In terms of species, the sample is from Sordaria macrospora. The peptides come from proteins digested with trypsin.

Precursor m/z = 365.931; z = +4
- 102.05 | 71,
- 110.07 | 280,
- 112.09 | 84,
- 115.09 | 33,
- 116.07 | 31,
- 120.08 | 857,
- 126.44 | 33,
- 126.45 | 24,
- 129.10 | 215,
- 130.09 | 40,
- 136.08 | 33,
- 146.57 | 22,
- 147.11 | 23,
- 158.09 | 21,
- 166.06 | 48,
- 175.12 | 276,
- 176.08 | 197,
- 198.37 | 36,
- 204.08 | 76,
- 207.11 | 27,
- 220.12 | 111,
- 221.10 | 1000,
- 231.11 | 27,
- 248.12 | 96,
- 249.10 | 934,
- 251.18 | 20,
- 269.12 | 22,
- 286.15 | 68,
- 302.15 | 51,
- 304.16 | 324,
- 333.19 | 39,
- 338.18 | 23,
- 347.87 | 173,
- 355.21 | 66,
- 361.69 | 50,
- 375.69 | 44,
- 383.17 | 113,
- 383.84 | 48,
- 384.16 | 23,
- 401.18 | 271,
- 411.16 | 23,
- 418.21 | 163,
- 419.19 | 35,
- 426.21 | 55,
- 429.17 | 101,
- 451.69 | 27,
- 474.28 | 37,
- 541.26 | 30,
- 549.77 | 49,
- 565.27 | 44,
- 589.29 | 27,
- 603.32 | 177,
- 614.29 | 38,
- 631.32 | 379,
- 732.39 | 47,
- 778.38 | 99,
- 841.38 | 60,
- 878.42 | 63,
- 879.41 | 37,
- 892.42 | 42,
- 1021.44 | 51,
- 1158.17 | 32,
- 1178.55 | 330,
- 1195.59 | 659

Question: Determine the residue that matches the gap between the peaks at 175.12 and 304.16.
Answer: The difference is 129.04, which corresponds to glutamate (E), residue mass 129.04.

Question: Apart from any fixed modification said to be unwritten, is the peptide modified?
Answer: No, there is none to report.

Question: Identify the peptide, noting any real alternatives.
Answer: QHPTRFEFNER - 0.99

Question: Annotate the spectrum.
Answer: 249.10 (b2-NH3), 120.08 (imm F), 1195.59 (y9), 631.32 (internal-PTRFE), 1178.55 (y9-NH3), 304.16 (y2), 110.07 (imm H), 175.12 (y1), 401.18 (y3-NH3), 418.21 (y3), 248.12 (b2-H2O), 112.09 (imm R-NH3), 102.05 (imm E), 286.15 (y2-H2O), 355.21 (internal-PTR), 878.42 (b7-H2O), 841.38 (y6), 302.15 (b5-NH3^2+), 549.77 (y8^2+), 375.69 (b6-NH3^2+), 565.27 (y4), 879.41 (b7-NH3), 541.26 (y8-NH3^2+), 589.29 (y9-H2O^2+), 158.09 (y1-NH3)

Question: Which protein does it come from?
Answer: Myotubularin phosphatase domain-containing protein (SMACR_01920, A0A8S8ZGL7), residues 565 to 575.